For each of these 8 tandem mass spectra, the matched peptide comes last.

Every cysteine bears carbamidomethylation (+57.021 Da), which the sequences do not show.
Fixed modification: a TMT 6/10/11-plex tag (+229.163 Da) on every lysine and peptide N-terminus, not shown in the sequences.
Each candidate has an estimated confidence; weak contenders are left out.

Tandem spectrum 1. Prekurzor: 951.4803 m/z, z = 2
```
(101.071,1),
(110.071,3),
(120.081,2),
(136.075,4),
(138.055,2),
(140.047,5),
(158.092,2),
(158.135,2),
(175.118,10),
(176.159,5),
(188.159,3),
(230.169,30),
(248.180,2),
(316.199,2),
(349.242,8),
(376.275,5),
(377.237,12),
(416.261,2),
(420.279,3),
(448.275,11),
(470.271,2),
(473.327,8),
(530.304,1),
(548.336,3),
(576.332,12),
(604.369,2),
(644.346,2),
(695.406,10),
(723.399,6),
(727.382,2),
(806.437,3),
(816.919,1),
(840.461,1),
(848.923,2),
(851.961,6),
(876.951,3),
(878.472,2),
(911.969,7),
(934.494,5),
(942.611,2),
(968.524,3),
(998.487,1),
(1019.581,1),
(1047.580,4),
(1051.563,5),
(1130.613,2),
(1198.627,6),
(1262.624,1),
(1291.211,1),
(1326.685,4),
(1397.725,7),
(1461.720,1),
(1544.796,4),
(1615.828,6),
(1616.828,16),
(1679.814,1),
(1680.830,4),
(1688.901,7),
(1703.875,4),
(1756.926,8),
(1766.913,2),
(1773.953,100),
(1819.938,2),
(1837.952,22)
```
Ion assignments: 175.118 [y1]; 416.261 [y3]; 530.304 [y4]; 644.346 [y5]; 377.237 [b1]; 448.275 [b2]; 576.332 [b3]; 723.399 [b4]; 998.487 [b6]; 158.092 [y1-NH3]; 727.382 [y6-CH4SO]; 840.461 [y7-CH4SO]; 968.524 [y8-CH4SO]; 1262.624 [y10-CH4SO]; 1461.720 [y12-CH4SO]; 806.437 [b5-CH4SO]; 934.494 [b6-CH4SO]; 1047.580 [b7-CH4SO]; 349.242 [a1]; 420.279 [a2]; 548.336 [a3]; 695.406 [a4]; 101.071 [Imm-Q]; 120.081 [Imm-F]; 230.169 [tag ion]
Leading candidate: FAQFM[Oxidation]QLM[Oxidation]NNQLR
Posterior probability: 99%
Also possible: none in contention

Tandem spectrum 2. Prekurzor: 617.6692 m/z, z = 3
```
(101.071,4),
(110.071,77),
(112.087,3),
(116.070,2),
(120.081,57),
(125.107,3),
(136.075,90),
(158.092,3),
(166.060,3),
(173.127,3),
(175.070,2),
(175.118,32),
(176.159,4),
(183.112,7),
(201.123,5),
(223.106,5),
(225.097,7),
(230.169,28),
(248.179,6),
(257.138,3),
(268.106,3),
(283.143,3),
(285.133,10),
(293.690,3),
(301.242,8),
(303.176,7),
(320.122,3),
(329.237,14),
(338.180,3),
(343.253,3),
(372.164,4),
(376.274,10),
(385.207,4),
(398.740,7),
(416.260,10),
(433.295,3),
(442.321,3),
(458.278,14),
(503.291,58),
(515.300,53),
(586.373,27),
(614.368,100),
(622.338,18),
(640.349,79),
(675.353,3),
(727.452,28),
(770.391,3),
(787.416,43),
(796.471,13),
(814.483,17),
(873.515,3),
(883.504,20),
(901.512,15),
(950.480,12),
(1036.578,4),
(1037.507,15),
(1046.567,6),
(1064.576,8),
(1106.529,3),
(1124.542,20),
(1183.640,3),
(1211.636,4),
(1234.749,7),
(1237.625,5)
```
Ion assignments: 175.118 [y1]; 303.176 [y2]; 416.260 [y3]; 503.291 [y4]; 640.349 [y5]; 787.416 [y6]; 950.480 [y7]; 1037.507 [y8]; 1124.542 [y9]; 1237.625 [y10]; 329.237 [b1]; 458.278 [b2]; 515.300 [b3]; 614.368 [b4]; 727.452 [b5]; 814.483 [b6]; 901.512 [b7]; 1064.576 [b8]; 1211.636 [b9]; 158.092 [y1-NH3]; 622.338 [y5-H2O]; 770.391 [y6-NH3]; 385.207 [y6-H2O^2]; 1106.529 [y9-H2O]; 796.471 [b6-H2O]; 883.504 [b7-H2O]; 1046.567 [b8-H2O]; 301.242 [a1]; 586.373 [a4]; 873.515 [a7]; 1036.578 [a8]; 173.127 [IS-CO internal]; 175.070 [SS internal]; 183.112 [IS-H2O internal]; 201.123 [IS internal]; 225.097 [HS internal]; 257.138 [FH-CO internal]; 285.133 [FH internal]; 338.180 [HSI internal]; 372.164 [FHS internal]; 101.071 [Imm-Q]; 110.071 [Imm-H]; 112.087 [Imm-R-NH3]; 120.081 [Imm-F]; 136.075 [Imm-Y]; 230.169 [tag ion]
Leading candidate: VEGVISSYFHSIQR
Posterior probability: 99%
Also possible: none in contention

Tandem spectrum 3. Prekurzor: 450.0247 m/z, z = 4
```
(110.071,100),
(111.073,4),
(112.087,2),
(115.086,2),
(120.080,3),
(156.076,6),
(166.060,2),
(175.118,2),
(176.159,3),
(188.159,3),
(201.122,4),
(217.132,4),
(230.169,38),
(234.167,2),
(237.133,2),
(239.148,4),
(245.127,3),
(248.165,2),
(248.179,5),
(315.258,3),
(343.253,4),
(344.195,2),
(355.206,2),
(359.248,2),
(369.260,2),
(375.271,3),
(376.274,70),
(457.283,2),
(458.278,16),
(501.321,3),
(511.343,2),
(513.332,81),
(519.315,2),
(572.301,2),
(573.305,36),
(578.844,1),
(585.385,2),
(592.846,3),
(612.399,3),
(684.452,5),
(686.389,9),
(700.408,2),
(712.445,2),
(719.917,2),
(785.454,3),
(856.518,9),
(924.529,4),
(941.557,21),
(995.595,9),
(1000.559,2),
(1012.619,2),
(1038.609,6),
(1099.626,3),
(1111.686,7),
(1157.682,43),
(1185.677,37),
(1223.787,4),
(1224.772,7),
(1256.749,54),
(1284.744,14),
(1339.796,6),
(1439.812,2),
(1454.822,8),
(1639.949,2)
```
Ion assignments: 376.274 [y1]; 513.332 [y2]; 612.399 [y3]; 856.518 [y5]; 1012.619 [y6]; 1111.686 [y7]; 1224.772 [y8]; 1339.796 [y9]; 1454.822 [y10]; 343.253 [b1]; 458.278 [b2]; 573.305 [b3]; 686.389 [b4]; 785.454 [b5]; 941.557 [b6]; 1038.609 [b7]; 1185.677 [b8]; 1284.744 [b9]; 359.248 [y1-NH3]; 995.595 [y6-NH3]; 924.529 [b6-NH3]; 315.258 [a1]; 1157.682 [a8]; 1256.749 [a9]; 217.132 [PF-CO internal]; 237.133 [VH internal]; 245.127 [PF internal]; 344.195 [PFV internal]; 369.260 [LVR internal]; 110.071 [Imm-H]; 112.087 [Imm-R-NH3]; 120.080 [Imm-F]; 230.169 [tag ion]; 111.073 [Imm-H+i]
Leading candidate: LDDLVRPFVHK
Posterior probability: 99%
Also possible: none in contention

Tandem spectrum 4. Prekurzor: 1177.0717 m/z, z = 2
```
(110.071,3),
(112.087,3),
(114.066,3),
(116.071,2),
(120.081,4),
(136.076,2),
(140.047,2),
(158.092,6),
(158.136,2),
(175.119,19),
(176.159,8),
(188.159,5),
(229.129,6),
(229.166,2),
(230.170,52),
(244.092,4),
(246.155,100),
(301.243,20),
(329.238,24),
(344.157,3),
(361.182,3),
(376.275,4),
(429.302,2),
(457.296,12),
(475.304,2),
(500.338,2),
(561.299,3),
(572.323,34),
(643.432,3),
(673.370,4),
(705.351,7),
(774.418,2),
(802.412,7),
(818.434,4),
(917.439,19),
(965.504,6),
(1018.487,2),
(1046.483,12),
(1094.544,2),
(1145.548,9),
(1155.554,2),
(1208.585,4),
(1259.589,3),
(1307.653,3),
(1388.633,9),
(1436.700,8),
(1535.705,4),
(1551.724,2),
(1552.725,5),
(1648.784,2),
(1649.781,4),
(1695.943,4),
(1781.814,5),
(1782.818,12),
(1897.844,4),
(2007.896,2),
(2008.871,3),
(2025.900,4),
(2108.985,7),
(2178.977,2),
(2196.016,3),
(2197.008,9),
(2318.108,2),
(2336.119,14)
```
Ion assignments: 175.119 [y1]; 246.155 [y2]; 361.182 [y3]; 561.299 [y5]; 705.351 [y7]; 818.434 [y8]; 965.504 [y9]; 1094.544 [y10]; 1208.585 [y11]; 1307.653 [y12]; 1436.700 [y13]; 1551.724 [y14]; 1781.814 [y16]; 329.238 [b1]; 457.296 [b2]; 572.323 [b3]; 673.370 [b4]; 802.412 [b5]; 917.439 [b6]; 1046.483 [b7]; 1145.548 [b8]; 1259.589 [b9]; 1388.633 [b10]; 1535.705 [b11]; 1648.784 [b12]; 158.092 [y1-NH3]; 229.129 [y2-NH3]; 344.157 [y3-NH3]; 301.243 [a1]; 429.302 [a2]; 774.418 [a5]; 1018.487 [a7]; 244.092 [QD internal]; 112.087 [Imm-R-NH3]; 120.081 [Imm-F]; 230.170 [tag ion]
Leading candidate: VQDTEDEVNEFLGSSIDAR
Posterior probability: 99%
Also possible: none in contention

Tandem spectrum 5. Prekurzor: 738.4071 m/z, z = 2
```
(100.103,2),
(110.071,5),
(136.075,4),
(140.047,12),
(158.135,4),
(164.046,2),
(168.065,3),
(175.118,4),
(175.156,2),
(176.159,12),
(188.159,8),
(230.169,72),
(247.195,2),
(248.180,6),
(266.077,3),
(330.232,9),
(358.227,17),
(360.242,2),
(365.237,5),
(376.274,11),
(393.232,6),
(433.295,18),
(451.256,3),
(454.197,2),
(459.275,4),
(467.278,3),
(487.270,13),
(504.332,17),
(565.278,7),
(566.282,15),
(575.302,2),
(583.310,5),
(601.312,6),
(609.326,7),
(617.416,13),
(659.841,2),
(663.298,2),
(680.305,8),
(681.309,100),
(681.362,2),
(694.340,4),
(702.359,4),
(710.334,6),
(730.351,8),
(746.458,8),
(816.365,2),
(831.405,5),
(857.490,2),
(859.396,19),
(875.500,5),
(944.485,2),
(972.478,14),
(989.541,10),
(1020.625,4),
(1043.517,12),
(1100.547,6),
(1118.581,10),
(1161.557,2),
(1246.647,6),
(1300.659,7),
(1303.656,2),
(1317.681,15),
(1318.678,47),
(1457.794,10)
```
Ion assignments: 376.274 [y1]; 433.295 [y2]; 504.332 [y3]; 617.416 [y4]; 746.458 [y5]; 875.500 [y6]; 989.541 [y7]; 1118.581 [y8]; 358.227 [b1]; 487.270 [b2]; 601.312 [b3]; 730.351 [b4]; 859.396 [b5]; 972.478 [b6]; 1043.517 [b7]; 1100.547 [b8]; 857.490 [y6-H2O]; 330.232 [a1]; 459.275 [a2]; 702.359 [a4]; 831.405 [a5]; 944.485 [a6]; 230.169 [tag ion]
Leading candidate: QENEELAGK
Posterior probability: 99%
Also possible: none in contention

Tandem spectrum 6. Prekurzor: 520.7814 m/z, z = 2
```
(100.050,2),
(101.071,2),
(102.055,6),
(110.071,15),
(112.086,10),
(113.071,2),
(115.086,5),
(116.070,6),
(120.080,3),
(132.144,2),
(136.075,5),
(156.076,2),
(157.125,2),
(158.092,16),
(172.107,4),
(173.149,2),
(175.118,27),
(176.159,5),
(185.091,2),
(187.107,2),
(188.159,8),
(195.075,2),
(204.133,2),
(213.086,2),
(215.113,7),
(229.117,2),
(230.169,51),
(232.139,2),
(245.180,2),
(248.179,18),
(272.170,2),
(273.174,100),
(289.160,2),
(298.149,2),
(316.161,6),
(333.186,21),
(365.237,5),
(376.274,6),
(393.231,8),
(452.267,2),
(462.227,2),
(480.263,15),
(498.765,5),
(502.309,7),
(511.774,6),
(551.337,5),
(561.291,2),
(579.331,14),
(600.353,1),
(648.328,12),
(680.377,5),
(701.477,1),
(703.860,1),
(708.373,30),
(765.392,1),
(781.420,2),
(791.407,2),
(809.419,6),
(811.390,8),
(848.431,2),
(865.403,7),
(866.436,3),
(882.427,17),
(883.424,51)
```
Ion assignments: 175.118 [y1]; 232.139 [y2]; 333.186 [y3]; 462.227 [y4]; 561.291 [y5]; 648.328 [y6]; 393.231 [b1]; 480.263 [b2]; 579.331 [b3]; 708.373 [b4]; 809.419 [b5]; 866.436 [b6]; 158.092 [y1-NH3]; 215.113 [y2-NH3]; 316.161 [y3-NH3]; 791.407 [b5-H2O]; 848.431 [b6-H2O]; 365.237 [a1]; 452.267 [a2]; 551.337 [a3]; 680.377 [a4]; 781.420 [a5]; 511.774 [precursor-H2O^2]; 102.055 [Imm-E]; 112.086 [Imm-R-NH3]; 136.075 [Imm-Y]; 230.169 [tag ion]
Leading candidate: YSVETGR
Posterior probability: 99%
Also possible: none in contention

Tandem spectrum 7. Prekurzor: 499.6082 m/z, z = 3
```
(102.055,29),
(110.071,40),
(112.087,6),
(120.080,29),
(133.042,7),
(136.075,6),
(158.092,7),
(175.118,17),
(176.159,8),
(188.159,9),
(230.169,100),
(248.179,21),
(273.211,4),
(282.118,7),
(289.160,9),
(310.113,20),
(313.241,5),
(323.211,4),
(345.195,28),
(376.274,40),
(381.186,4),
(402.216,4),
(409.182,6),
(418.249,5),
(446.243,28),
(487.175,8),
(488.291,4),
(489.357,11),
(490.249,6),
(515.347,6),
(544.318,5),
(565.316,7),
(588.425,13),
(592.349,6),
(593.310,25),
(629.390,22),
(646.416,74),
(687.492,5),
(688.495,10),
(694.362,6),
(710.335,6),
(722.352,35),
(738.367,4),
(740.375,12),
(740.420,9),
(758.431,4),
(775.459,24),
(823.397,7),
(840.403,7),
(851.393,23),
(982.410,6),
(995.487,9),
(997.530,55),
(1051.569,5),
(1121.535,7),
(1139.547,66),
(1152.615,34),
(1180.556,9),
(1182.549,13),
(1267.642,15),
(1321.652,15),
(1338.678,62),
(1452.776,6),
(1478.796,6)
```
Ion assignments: 376.274 [y1]; 646.416 [y3]; 775.459 [y4]; 1051.569 [y6]; 1152.615 [y7]; 345.195 [b1]; 446.243 [b2]; 593.310 [b3]; 722.352 [b4]; 851.393 [b5]; 1121.535 [b7]; 515.347 [y2-NH3]; 629.390 [y3-NH3]; 758.431 [y4-NH3]; 418.249 [a2]; 565.316 [a3]; 694.362 [a4]; 823.397 [a5]; 102.055 [Imm-E]; 112.087 [Imm-R-NH3]; 120.080 [Imm-F]; 230.169 [tag ion]
Leading candidate: DTFEENRK
Posterior probability: 99%
Also possible: none in contention

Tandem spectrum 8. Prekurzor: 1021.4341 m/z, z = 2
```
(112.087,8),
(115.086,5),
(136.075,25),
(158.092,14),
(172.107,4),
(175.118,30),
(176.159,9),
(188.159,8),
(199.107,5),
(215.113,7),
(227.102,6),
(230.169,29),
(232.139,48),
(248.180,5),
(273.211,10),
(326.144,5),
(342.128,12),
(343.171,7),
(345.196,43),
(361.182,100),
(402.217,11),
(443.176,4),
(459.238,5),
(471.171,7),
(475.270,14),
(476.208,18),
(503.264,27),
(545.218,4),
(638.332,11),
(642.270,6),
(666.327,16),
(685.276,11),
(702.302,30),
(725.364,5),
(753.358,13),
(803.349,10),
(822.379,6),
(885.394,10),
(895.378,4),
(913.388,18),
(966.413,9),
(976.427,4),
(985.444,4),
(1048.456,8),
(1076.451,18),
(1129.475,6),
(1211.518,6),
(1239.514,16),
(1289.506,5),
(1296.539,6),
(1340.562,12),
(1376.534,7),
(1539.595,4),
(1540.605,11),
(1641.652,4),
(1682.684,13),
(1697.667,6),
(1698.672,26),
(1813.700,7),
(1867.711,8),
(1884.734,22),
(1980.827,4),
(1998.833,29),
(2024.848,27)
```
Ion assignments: 175.118 [y1]; 232.139 [y2]; 361.182 [y3]; 476.208 [y4]; 702.302 [y6]; 803.349 [y7]; 966.413 [y8]; 1129.475 [y9]; 1289.506 [y10]; 1376.534 [y11]; 1539.595 [y12]; 1697.667 [y14]; 345.196 [b1]; 402.217 [b2]; 503.264 [b3]; 666.327 [b4]; 753.358 [b5]; 913.388 [b6]; 1076.451 [b7]; 1239.514 [b8]; 1340.562 [b9]; 158.092 [y1-NH3]; 215.113 [y2-NH3]; 343.171 [y3-H2O]; 685.276 [y6-NH3]; 895.378 [b6-H2O]; 475.270 [a3]; 638.332 [a4]; 725.364 [a5]; 885.394 [a6]; 1048.456 [a7]; 1211.518 [a8]; 199.107 [TP internal]; 227.102 [PE internal]; 342.128 [PED internal]; 443.176 [TPED internal]; 471.171 [PEDE internal]; 112.087 [Imm-R-NH3]; 136.075 [Imm-Y]; 230.169 [tag ion]
Leading candidate: DGTYSCYYTPEDEGR
Posterior probability: 99%
Also possible: none in contention

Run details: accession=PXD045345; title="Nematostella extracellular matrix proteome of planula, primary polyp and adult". Taxon: Nematostella vectensis. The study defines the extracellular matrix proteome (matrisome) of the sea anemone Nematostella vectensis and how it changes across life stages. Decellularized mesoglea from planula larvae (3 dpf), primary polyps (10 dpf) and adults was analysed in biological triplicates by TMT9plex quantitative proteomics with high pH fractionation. Cleaved with trypsin. Instrument | Q Exactive.